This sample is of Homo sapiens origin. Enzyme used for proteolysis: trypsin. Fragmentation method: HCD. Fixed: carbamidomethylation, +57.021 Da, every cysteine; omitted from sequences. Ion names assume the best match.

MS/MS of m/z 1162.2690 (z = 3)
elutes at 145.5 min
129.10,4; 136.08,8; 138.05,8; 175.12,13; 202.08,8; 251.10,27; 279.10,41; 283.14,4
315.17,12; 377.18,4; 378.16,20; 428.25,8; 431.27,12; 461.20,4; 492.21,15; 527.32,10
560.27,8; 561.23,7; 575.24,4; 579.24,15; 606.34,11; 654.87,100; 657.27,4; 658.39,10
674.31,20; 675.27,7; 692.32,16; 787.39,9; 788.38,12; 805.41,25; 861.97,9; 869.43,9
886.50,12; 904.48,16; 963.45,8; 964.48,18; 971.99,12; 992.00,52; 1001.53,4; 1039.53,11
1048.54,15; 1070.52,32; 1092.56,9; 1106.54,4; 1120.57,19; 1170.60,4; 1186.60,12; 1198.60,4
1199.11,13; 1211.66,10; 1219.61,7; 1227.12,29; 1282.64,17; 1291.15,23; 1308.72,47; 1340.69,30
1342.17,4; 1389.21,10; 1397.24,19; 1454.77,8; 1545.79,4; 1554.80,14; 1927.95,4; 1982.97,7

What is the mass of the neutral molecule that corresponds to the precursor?
It comes to 3483.785 Da, via (m/z − 1.00728) × 3.

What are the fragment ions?
y1 175.12; y3 431.27; y5 658.39; y7 886.50; y8 1001.53; y10 1211.66; y10^2 606.34; y11 1308.72; y11^2 654.87; y18^2 992.00; y19^2 1048.54; y21^2 1120.57; y23^2 1198.60; y24^2 1227.12; y25^2 1291.15; y26^2 1340.69; y27^2 1397.24; b2 279.10; b3 378.16; b4 492.21; b5 579.24; b6 692.32; b7 805.41; b8 904.48; y19-H2O^2 1039.53; y25-NH3^2 1282.64; y30-NH3^2 1545.79; b5-H2O 561.23; b6-H2O 674.31; b7-H2O 787.39; b7-NH3 788.38; a2 251.10; int NS 202.08; int NSL 315.17; int YVN 377.18; int NSLL 428.25; Imm-Y 136.08

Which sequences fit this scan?
  DYVNSLLVQGGVGSLPGTSNSMPPLDVENIQKR (prob. 90%)

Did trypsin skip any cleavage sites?
Cleavage was missed after K32, for a total of 1.